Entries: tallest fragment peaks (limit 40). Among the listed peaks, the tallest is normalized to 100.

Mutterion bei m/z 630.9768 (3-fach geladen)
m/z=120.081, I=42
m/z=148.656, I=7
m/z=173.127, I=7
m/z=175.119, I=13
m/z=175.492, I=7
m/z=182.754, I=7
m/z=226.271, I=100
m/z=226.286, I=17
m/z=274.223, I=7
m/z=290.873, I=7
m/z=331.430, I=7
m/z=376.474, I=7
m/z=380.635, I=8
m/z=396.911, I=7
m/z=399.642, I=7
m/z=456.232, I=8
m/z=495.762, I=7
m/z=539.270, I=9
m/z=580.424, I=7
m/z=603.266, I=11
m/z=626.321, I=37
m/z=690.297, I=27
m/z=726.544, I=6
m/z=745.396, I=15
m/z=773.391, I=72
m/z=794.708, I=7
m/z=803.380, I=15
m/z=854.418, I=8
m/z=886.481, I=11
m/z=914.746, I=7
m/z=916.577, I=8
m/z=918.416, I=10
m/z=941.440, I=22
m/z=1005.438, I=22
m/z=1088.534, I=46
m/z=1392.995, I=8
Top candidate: GRPDSLFLSDISM(+15.99)SGHR 0.99
Monoisotopic mass: 1889.9054 Da; Bonds covered: 8 of 16; Protein: Phosphate acetyltransferase (CHLRE_17g699000v5, A0A2K3CNT9); Location: 62-78; Measured neutral mass: 1889.909 Da
Peaks accounted for: immonium F 120.08; y1 175.12; y4 456.23; y5-CH4SO 539.27; y5 603.27; b6 626.32; y6 690.30; a7 745.40; b7 773.39; y7 803.38; b8 886.48; y9-CH4SO 941.44; y9 1005.44; b10 1088.53

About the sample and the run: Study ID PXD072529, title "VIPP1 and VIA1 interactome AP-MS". Organisms in this study: Synechocystis sp. PCC 6803 and Chlamydomonas reinhardtii. Sample details: extract: co-immunoprecipitation eluate, in-gel trypsin digest. Enzyme: trypsin. Precursors were fragmented using HCD.